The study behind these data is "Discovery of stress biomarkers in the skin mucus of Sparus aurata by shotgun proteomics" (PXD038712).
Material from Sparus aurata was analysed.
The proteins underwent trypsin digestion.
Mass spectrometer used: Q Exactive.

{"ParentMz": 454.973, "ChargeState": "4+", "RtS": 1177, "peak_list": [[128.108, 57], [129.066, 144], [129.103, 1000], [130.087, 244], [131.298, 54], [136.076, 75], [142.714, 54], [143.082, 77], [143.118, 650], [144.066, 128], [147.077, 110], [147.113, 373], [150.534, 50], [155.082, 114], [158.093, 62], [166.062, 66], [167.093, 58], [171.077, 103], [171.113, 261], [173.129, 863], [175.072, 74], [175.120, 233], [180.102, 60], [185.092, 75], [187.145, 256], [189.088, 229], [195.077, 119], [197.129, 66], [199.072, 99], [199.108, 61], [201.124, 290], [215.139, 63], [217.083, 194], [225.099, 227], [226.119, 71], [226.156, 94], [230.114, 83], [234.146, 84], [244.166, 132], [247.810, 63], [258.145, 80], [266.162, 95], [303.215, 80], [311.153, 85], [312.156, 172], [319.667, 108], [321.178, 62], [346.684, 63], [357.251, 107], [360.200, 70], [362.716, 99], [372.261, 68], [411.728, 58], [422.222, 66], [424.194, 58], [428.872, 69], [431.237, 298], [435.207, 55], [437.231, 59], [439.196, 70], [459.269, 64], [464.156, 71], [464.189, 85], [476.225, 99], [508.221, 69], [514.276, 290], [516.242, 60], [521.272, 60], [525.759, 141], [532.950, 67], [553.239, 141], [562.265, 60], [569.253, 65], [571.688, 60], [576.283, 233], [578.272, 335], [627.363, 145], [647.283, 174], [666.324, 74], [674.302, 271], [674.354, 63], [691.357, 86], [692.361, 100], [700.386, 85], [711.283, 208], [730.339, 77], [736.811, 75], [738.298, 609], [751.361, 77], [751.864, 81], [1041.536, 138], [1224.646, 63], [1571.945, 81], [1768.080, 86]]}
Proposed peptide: VSHDNLTVERDETSSK
Match confidence: good, 90%
Alternative assignments: none close
Mods: none; Formula: C73H121N23O31; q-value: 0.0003; Source protein: E3 ubiquitin-protein ligase Midline-1 (MID1, A0A671TMY2); Organism: Sparus aurata; Stretches of unproven order: V1-D4, E9-E12
Fragment matches: 147.113: y1, 234.146: y2, 321.178: y3, 422.222: y4, 476.225: y8++, 525.759: y9++, 439.196: b4, 553.239: b5, 666.324: b6, 129.103: y1-H2O, 130.087: y1-NH3